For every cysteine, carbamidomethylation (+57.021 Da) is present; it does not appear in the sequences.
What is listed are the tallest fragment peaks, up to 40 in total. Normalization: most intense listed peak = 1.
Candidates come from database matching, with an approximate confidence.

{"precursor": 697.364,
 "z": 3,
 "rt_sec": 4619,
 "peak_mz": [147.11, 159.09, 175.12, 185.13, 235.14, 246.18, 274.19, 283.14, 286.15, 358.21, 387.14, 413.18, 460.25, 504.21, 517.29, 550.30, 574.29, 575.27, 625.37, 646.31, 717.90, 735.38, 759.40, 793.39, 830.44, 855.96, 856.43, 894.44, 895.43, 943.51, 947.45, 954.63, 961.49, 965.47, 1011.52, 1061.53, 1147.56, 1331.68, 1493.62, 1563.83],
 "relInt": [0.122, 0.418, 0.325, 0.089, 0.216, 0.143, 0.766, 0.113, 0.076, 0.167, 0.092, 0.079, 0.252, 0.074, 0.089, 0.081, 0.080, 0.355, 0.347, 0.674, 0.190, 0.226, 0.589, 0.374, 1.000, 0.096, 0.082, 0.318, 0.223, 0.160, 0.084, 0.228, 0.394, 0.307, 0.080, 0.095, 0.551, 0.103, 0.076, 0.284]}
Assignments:
y1 +R 175.12
y2 +V 274.19
y4 +AD 460.25
y5 +D 575.27
y6 +A 646.31
y7 +L 759.40
y8 +A 830.44
y9 +I 943.51
b6 735.38
b8 +PE 961.49
b9 +W 1147.56
b9 2+ 574.29
b11 +IA 1331.68
int(IA) 185.13
int(PEW) 413.18
imm(W) 159.09
Best candidate: KYLGLCPEWIALADADVR - high
Chemical formula: C95H148N24O27S
Theoretical neutral mass: 2089.0666 Da
Backbone bonds with an ion: 10 of 17
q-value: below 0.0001
Species: Sordaria macrospora
Precursor neutral mass: 2089.070 Da
Residues the ladder does not order: K1-C6, P7-E8, A15-D16

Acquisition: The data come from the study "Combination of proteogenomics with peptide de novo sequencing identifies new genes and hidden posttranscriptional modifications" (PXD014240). The sample under study is from Sordaria macrospora. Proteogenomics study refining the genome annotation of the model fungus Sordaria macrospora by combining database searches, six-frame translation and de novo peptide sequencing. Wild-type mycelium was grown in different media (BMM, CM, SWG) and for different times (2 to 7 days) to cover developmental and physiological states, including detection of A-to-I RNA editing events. Conditions of this sample: strain: R19027 (wild type); genotype: wild type; genome: PRJNA391581; material: mycelium; time: 7 days; medium: BMM liquid medium; method: trypsin digestion, pH 8. Proteolysis was carried out with trypsin.